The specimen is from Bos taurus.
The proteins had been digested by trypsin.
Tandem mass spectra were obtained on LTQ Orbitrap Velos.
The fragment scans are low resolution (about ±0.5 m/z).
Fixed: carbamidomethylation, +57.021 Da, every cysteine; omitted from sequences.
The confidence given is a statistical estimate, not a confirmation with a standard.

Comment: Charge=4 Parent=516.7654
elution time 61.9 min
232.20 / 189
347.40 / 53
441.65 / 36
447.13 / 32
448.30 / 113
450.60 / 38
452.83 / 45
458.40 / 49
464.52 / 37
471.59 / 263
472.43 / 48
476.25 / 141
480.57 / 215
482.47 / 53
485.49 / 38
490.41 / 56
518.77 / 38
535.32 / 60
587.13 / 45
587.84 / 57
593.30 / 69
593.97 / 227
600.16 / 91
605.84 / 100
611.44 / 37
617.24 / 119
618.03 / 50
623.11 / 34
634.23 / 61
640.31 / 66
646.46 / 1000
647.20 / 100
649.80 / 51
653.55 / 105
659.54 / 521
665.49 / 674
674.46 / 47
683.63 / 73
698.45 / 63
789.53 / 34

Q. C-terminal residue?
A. Arginine (R)

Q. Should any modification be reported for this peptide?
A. No, none.

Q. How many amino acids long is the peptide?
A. Peptide length = 19 residues.

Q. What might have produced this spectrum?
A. AGSAEYLKTFKVAYSTDGR [almost certain, 99%]

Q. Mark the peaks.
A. 232.20 -> y_2, 448.30 -> y_4, 535.32 -> y_5, 617.24 -> y_16 3+, 623.11 -> y_11 2+, 646.46 -> y_17 3+, 665.49 -> y_18 3+, 674.46 -> b_7-H2O, 698.45 -> y_6

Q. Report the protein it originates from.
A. Lactadherin (MFGE8, Q95114), residues 188 to 206.